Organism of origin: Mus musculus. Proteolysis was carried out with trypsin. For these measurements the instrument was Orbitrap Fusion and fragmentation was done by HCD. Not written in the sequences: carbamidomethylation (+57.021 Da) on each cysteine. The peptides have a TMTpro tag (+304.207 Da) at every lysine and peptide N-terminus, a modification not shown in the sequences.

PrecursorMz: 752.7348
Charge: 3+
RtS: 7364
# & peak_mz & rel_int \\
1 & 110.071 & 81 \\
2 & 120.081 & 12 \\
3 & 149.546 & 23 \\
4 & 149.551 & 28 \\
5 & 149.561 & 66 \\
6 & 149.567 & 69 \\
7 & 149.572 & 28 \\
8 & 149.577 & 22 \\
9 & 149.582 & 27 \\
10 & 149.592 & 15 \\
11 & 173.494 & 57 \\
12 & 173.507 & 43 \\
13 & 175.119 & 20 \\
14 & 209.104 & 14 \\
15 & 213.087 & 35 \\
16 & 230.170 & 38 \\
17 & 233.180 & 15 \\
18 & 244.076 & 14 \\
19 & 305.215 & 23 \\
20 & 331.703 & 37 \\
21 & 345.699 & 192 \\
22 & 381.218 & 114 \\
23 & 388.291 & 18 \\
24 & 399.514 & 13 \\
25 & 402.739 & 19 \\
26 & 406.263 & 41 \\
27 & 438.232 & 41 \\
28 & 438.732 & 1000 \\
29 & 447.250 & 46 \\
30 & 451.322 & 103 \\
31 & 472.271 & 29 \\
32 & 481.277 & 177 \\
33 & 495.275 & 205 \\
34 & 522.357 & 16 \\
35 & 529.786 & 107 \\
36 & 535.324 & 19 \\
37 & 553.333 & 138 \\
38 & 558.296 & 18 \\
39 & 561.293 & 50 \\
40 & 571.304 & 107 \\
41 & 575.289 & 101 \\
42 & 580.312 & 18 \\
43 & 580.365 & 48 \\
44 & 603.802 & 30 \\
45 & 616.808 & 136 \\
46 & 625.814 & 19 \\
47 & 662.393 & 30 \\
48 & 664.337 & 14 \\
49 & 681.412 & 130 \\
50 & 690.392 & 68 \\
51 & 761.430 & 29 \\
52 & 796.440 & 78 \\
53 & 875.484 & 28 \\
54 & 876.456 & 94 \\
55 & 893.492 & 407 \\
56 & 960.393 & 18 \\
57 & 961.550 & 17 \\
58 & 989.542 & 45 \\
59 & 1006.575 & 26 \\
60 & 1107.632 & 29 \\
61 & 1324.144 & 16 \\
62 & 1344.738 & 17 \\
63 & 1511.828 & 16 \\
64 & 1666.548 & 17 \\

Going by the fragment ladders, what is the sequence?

For precursor m/z 752.7348 and charge 3+: neutral mass 2255.183 Da.

With water plus a proton (19.018) as the starting point, the y ladder from the C-terminus reads:
y1 451.322: +432.304 = K(+304.21)
y2 580.365: +129.043 = E
y3 681.412: +101.047 = T
y4 796.440: +115.028 = D
y5 893.492: +97.052 = P
y6 1006.575: +113.083 = L/I
y7 1107.632: +101.057 = T
Remaining mass between the last y ion and MH+: 1148.56 = a gap, not read here

b ladder from the N-terminus, baseline proton = 1.007:
b1 406.263: +405.256 = T with the terminal +304.21
b2 553.333: +147.070 = F
b3 690.392: +137.059 = H
b4 761.430: +71.038 = A
b5 876.456: +115.026 = D
b6 989.542: +113.086 = L/I

The complement of y 1107.632 lies 160.02 from b 989.542: C(+57.02)

Match: TFHADICTLPDTEK, calculated mass 2255.175 Da. The masses do not tell L from I, so that choice is not read from the ladders.

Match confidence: 99%
Annotated peaks: imm(H) = 110.071, imm(F) = 120.081, HA internal = 209.104, PD internal = 213.087, intact tag = 305.215, b3++ = 345.699, b4++ = 381.218, b1 = 406.263, b5++ = 438.732, y5++ = 447.250, y1 = 451.322, b6++ = 495.275, b2-H2O = 535.324, b2 = 553.333, b7++ = 575.289, y2 = 580.365, b8-H2O++ = 616.808, b8++ = 625.814, a3 = 662.393, y3 = 681.412, b3 = 690.392, b4 = 761.430, y4 = 796.440, y5-H2O = 875.484, b5 = 876.456, y5 = 893.492, a6 = 961.550, b6 = 989.542, y6 = 1006.575, y7 = 1107.632